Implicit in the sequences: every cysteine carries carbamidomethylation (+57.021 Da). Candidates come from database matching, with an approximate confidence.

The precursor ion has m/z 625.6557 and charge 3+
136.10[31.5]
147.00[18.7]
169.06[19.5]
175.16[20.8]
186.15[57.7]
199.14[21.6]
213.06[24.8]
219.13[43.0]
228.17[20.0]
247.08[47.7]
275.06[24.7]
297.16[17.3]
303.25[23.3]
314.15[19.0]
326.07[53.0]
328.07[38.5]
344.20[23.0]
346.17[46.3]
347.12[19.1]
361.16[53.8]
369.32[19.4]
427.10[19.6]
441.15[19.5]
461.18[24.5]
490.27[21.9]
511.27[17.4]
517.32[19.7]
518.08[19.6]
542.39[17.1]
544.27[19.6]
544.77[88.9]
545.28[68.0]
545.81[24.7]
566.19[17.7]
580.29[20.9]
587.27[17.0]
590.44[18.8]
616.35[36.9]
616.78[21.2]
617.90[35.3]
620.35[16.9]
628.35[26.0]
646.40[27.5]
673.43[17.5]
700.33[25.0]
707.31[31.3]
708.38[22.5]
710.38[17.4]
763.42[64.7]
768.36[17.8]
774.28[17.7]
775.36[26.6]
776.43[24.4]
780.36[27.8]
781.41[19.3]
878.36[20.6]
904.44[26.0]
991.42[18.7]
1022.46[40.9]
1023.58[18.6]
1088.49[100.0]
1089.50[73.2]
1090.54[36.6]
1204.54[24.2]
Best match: NVM(ox)VVLDPSEEGKNSLK, very strong, 99%
Elemental formula: C79H135N21O29S; Bonds covered: 8 of 16; Species: Trichodesmium erythraeum; Residues whose order the peaks leave open: N1-M3, V4-D7, G12-K13, N14-L16
Explained peaks: 147.00 is y1; 186.15 is a2; 344.20 is b3-17; 361.16 is b3; 461.18 is y4; 544.77 is y10(2+); 628.35 is y6-18; 646.40 is y6; 775.36 is y7; 904.44 is y8; 991.42 is y9; 1088.49 is y10; 1089.50 is y10+i

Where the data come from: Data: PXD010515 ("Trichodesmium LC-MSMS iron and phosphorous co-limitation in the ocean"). The specimen is from Trichodesmium erythraeum IMS101. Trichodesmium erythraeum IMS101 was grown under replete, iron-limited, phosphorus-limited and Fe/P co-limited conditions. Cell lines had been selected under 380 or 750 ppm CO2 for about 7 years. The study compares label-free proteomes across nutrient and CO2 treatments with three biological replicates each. Experimental condition: strain: IMS101. The digest was prepared with trypsin. Measured on Orbitrap Fusion. Fragment m/z values are accurate only to about 0.5.